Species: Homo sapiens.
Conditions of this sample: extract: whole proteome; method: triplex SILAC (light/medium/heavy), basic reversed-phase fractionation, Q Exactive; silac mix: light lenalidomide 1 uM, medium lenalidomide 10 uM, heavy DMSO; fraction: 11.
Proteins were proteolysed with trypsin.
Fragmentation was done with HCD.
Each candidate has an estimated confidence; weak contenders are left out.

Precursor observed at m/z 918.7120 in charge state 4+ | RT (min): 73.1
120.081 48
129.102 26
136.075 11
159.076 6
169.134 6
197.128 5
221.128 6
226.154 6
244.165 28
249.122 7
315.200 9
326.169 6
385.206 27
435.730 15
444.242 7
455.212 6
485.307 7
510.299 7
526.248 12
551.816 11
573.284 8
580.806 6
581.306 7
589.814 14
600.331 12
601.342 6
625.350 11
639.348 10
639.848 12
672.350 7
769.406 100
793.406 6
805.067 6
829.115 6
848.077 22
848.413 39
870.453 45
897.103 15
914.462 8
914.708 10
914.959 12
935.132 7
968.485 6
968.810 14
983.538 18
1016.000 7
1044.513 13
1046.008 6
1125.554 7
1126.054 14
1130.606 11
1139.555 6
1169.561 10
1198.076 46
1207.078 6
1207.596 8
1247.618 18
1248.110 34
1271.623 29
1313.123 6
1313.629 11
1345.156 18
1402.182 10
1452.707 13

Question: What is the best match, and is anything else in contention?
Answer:
* TGVKVDKATFMVGSYGPRPEEYEFLTPVEEAPK, 99%

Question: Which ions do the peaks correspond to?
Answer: 120.081: immonium F, 129.102: y_1-H2O, 136.075: immonium Y, 159.076: b_2, 169.134: internal PV-CO, 197.128: internal PV, 221.128: internal TF-CO, 226.154: y_2-H2O, 244.165: y_2, 249.122: internal TF, 315.200: y_3, 326.169: internal PVE, 385.206: y_7++, 435.730: y_8++, 444.242: y_4, 455.212: internal PVEE, 485.307: b_5, 526.248: internal PVEEA, 573.284: y_5, 580.806: b_11-H2O++, 581.306: b_11-NH3++, 589.814: b_11++, 600.331: b_6, 639.348: b_12++, 639.848: b_12++ isotope, 672.350: y_6, 769.406: y_7, 805.067: b_22+++, 848.077: b_23+++, 848.413: b_23+++ isotope, 870.453: y_8, 897.103: b_24+++, 914.462: precursor-NH3++++, 914.708: precursor-NH3++++ isotope, 914.959: precursor-NH3++++ 2nd isotope, 968.485: b_26+++, 983.538: y_9, 1016.000: y_17++, 1044.513: y_18++, 1125.554: b_21++, 1126.054: y_19++, 1130.606: y_10, 1169.561: y_20++, 1198.076: y_21++, 1207.078: b_22++, 1247.618: y_22++, 1248.110: y_22++ isotope, 1271.623: b_23++, 1313.123: y_23++, 1313.629: y_23++ isotope, 1345.156: b_24++

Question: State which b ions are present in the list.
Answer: b2, b5, b6, b11, b12, b21, b22, b23, b24 and b26.

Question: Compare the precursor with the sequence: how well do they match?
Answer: From the calculated m/z, 918.7130, an error of -1.1 ppm follows.

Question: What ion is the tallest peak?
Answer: The peak at m/z 769.406 comes from y_7, that is, the last 7 residues (PVEEAPK), charge 1+.